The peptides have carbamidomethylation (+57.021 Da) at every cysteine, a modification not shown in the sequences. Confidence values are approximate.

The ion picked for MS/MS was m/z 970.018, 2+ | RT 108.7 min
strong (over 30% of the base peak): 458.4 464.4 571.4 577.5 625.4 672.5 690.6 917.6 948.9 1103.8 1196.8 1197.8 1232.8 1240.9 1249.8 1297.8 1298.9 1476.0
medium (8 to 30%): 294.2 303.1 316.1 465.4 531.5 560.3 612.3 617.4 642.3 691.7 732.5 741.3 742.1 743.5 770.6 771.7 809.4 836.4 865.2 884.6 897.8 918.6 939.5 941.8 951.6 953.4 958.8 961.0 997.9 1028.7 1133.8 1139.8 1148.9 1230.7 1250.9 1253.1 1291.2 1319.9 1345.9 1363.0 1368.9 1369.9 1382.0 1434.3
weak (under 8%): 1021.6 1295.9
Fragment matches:
| m/z | ion |
|---|---|
| 294.2 | y2 |
| 458.4 | b4 |
| 464.4 | y4 |
| 465.4 | y4 13C |
| 571.4 | b5 |
| 577.5 | y5 |
| 672.5 | y6-H2O |
| 690.6 | y6 |
| 691.7 | y6 13C |
| 771.7 | y7-H2O |
| 836.4 | b8 |
| 961.0 | p-H2O++ |
| 1021.6 | b10 |
| 1103.8 | y10 |
| 1240.9 | y11 |
| 1249.8 | b12 |
| 1250.9 | b12 13C |
| 1297.8 | y12 |
| 1298.9 | y12 13C |
| 1368.9 | y13 |
| 1369.9 | y13 13C |
| 1476.0 | b14 |
Possible sequences:
1. [Carbamyl]-VEADLAGHGQEVLIGLFK - 80%
2. something unlisted - 20%

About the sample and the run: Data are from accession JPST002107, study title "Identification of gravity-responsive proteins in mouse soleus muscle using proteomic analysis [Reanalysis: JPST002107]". This sample is of Mus musculus origin. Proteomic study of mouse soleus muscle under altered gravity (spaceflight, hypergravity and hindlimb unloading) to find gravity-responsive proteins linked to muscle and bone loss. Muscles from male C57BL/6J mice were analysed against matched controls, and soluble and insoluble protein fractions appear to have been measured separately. Conditions of this sample: strain: C57BL/6J; material: soleus muscle; treatment: spaceflight. Digestion enzyme: trypsin. The experiment used LTQ Orbitrap Elite as its mass spectrometer. Fragments were measured at unit resolution, so match them within 0.5 m/z.